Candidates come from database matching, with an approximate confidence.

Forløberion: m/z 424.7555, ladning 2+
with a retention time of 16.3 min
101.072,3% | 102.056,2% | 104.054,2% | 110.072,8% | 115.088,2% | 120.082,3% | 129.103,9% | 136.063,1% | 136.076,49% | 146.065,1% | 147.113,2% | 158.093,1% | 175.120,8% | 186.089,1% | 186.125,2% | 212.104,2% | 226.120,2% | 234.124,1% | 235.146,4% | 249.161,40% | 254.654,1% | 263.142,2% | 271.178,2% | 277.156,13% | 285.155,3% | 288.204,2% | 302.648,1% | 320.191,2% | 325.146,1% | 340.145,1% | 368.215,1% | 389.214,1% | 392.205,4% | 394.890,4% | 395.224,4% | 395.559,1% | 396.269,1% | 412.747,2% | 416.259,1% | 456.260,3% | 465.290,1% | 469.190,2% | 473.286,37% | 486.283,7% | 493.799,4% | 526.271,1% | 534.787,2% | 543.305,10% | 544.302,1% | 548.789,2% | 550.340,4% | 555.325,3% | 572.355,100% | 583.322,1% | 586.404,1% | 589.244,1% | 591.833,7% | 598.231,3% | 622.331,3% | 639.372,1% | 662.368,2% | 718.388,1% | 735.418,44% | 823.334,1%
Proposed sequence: IYVGQLR, 0.99
Elemental formula: C39H65N11O10; Theoretical neutral mass: 847.4916 Da; Precursor mass error: +5.7 ppm; Matched intensity: 73%; Bonds covered: 5 of 6; Protein: Stage 0 sporulation protein A homolog (DEACI_0999, A0A8S0XAV0); Protein positions: 197-203; Protein's organism: Acididesulfobacillus acetoxydans; Precursor neutral mass: 847.496 Da
Peak assignments: 101.072 is immonium Q | 136.076 is immonium Y | 158.093 is y1-NH3 | 175.120 is y1 | 186.089 is GQ internal | 235.146 is YV-CO internal | 249.161 is a2 | 263.142 is YV internal | 271.178 is y2-NH3 | 277.156 is b2 | 285.155 is VGQ internal | 288.204 is y2 | 368.215 is y6 2+ | 456.260 is y4-NH3 | 473.286 is y4 | 555.325 is y5-NH3 | 572.355 is y5 | 718.388 is y6-NH3 | 735.418 is y6
Likely interfering peptide: AMHEEPQIPNFGKPGRGPR (5+), giving 340.145 is b3 | 469.190 is b4 | 598.231 is b5 | 639.372 is y6

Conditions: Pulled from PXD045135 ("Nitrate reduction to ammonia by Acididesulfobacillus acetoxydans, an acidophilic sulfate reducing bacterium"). The sample analysed here came from Acididesulfobacillus acetoxydans. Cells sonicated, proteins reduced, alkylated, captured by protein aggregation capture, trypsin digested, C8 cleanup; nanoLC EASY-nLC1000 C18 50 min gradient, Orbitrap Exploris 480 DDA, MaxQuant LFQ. Conditions of this sample: strain: DSM 29876; material: cells; medium: anoxic basal medium with glycerol and yeast extract; time: mid-exponential phase; treatment: nitrate as electron acceptor (20 mM nitrate). enzyme=trypsin. The instrument was Orbitrap Exploris 480, and the fragmentation method was HCD.